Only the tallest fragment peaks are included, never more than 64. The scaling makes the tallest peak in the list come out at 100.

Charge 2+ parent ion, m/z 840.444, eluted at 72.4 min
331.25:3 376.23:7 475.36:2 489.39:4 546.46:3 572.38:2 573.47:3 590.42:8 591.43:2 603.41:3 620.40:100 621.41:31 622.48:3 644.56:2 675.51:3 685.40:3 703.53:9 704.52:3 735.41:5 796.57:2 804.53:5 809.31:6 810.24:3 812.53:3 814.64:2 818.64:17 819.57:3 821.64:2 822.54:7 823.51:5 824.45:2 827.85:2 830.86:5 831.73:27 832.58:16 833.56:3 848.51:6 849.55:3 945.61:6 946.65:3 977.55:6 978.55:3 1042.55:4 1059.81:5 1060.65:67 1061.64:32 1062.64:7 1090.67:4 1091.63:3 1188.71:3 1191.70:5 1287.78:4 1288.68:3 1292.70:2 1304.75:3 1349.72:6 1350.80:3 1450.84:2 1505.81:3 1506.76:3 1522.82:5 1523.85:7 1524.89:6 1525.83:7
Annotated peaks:
- b1, 331.25
- y2-NH3, 376.23
- y3-NH3, 475.36
- b3, 489.39
- b4-H2O, 572.38
- b4, 590.42
- b4 13C, 591.43
- y5-NH3, 603.41
- y5, 620.40
- y5 13C, 621.41
- b5-H2O, 685.40
- b5, 703.53
- b5 13C, 704.52
- y6, 735.41
- a6, 804.53
- precursor-H2O^2+, 831.73
- y7, 848.51
- y7 13C, 849.55
- b7, 945.61
- b7 13C, 946.65
- y8, 977.55
- y8 13C, 978.55
- b8-H2O, 1042.55
- b8, 1060.65
- b8 13C, 1061.64
- y9, 1090.67
- y9 13C, 1091.63
- b10, 1188.71
- y10, 1191.70
- b11, 1287.78
- b11 13C, 1288.68
- y11, 1292.70
- y12, 1349.72
- y12 13C, 1350.80
- b12, 1505.81
- b12 13C, 1506.76
Match: (tmt)-TGTTIEIDGAVW(diox)R (good)
Monoisotopic mass: 1678.8729 Da | Intensity explained: 74% | Bonds covered: 11 of 12 | Source protein: Elongation factor P (efp, Q54760) | Protein's organism: Synechococcus elongatus | Measured neutral mass: 1678.873 Da | Stretches of unproven order: G9-A10

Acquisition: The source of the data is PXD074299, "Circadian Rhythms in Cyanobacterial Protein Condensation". Taxon: Synechococcus elongatus PCC 7942 = FACHB-805. Conditions of this sample: strain: PCC 7942; time: dawn; extract: soluble supernatant fraction. The protease here was trypsin. Fragmentation: CID; instrument: Orbitrap Fusion Lumos. The fragment scans are low resolution (about ±0.5 m/z).